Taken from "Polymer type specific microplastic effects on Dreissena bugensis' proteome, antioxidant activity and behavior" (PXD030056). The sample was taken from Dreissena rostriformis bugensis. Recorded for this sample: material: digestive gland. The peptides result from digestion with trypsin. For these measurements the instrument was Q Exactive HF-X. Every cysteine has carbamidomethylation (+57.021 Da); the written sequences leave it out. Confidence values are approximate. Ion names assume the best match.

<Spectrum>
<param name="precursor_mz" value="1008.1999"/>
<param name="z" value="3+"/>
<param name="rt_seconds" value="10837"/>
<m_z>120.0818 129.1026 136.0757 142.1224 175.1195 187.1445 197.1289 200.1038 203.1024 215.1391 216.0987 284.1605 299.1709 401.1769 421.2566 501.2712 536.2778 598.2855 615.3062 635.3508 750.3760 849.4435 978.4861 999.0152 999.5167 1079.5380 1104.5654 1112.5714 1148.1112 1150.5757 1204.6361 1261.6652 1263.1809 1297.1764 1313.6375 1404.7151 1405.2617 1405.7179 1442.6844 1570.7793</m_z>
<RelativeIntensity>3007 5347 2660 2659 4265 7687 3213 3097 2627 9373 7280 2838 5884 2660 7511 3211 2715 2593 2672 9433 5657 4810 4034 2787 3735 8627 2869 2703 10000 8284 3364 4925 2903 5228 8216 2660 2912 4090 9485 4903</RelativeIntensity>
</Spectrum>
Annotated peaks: {"y1": 175.1195, "y3": 421.2566, "y4": 536.2778, "y5": 635.3508, "y6": 750.3760, "y7": 849.4435, "y8": 978.4861, "y9": 1079.5380, "y10": 1150.5757, "y11": 1313.6375, "y12": 1442.6844, "y13": 1570.7793, "y17^2+": 999.0152, "y19^2+": 1112.5714, "y20^2+": 1148.1112, "y21^2+": 1204.6361, "y22^2+": 1261.6652, "y23^2+": 1297.1764, "y25^2+": 1404.7151, "b2": 215.1391, "b5": 501.2712, "b6": 615.3062, "b2-H2O": 197.1289, "b3-H2O": 284.1605, "b6-NH3": 598.2855, "a2": 187.1445, "QA internal": 200.1038, "SQ internal": 216.0987, "ANI internal": 299.1709, "SQAN internal": 401.1769, "immonium F": 120.0818, "immonium Y": 136.0757, "y17^2+ 13C": 999.5167}
Match: LTSQANIAQVLAELKEYATEVDVDFVR [99%]
Modifications: none
Formula: C134H216N34O45
Monoisotopic mass: 3021.5659 Da
Error: +4.0 ppm
Explained intensity: 88%
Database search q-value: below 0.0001